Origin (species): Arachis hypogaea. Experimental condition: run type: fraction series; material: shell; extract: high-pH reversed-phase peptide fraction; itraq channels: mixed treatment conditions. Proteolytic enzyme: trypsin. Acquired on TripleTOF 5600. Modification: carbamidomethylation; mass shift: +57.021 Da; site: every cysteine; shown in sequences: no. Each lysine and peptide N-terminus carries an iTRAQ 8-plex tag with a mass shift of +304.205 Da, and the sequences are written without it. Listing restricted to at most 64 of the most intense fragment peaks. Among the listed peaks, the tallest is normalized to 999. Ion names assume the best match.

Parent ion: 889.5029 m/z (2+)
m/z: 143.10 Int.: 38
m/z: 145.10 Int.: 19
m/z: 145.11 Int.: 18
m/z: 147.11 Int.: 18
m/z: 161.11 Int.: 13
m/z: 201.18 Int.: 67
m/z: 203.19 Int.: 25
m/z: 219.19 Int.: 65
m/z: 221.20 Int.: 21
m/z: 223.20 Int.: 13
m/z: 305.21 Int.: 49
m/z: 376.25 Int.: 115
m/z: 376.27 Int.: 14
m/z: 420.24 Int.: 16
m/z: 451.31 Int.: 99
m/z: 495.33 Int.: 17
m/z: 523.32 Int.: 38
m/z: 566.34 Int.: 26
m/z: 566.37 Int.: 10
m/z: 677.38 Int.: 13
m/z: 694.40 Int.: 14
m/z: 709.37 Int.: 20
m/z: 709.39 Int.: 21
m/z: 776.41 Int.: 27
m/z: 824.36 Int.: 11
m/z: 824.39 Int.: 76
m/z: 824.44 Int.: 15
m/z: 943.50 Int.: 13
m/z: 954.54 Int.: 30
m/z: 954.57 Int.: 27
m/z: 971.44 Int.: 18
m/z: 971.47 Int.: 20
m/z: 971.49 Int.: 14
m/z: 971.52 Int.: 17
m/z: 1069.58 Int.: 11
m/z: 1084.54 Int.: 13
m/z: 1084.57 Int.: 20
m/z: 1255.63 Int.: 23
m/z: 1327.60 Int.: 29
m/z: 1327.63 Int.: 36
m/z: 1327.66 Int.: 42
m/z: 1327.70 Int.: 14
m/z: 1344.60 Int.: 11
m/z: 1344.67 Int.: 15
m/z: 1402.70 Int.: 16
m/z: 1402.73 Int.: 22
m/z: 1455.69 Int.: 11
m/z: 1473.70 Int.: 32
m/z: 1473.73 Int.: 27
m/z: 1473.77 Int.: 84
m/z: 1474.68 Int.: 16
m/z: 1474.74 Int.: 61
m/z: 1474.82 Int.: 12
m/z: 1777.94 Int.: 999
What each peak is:
451.31 → y1 +K
566.34 → y2 +D
694.40 → y3 +Q
954.57 → y5 +FL
1069.58 → y6 +D
1255.63 → y8 +GE
1402.70 → y9 +F
376.25 → b1 +A
523.32 → b2 +F
709.39 → b4 +GE
824.39 → b5 +D
971.47 → b6 +F
1084.57 → b7 +L
1327.66 → b9 +QD
677.38 → y3-NH3
495.33 → a2
1777.94 → precursor
305.21 → whole tag
Call: AFGEDFLQDK 0.99
PTMs: only the fixed ones
Error: +22.8 ppm
Bond coverage: 8 of 9
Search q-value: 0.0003
Observed mass: 1776.991 Da
Order not fixed by the main ion series: G3-E4